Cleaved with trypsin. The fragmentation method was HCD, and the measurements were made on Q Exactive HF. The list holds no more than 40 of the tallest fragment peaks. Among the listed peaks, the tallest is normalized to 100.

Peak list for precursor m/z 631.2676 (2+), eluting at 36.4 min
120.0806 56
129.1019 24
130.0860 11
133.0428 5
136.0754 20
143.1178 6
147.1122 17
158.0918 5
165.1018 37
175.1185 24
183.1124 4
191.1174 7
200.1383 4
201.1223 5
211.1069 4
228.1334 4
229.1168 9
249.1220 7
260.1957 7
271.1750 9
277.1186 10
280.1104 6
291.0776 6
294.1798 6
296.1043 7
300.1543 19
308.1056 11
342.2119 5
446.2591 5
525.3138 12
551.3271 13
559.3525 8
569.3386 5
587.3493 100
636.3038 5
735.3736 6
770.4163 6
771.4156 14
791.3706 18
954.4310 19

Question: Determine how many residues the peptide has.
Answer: 10 amino acid residues.

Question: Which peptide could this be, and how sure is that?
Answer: FC(+57.02)YGC(+57.02)QGELK
Probability: 99%
Lower-ranked matches: none found

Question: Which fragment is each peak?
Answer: 147.1122 is y1, 260.1957 is y2, 446.2591 is y4, 791.3706 is y7, 954.4310 is y8, 308.1056 is b2, 129.1019 is y1-H2O, 130.0860 is y1-NH3, 280.1104 is a2, 300.1543 is internal GEL, 120.0806 is imm F, 133.0428 is imm C(cam), 136.0754 is imm Y

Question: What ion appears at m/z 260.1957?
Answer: m/z 260.1957 corresponds to y2, i.e. the last 2 residues (LK), charge 1+.

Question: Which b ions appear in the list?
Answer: b2.

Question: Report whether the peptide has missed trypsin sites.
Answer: Missed cleavages: none.

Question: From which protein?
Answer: General transcription factor IIH subunit 2 (Gtf2h2, Q9JIB4), residues 345 to 354.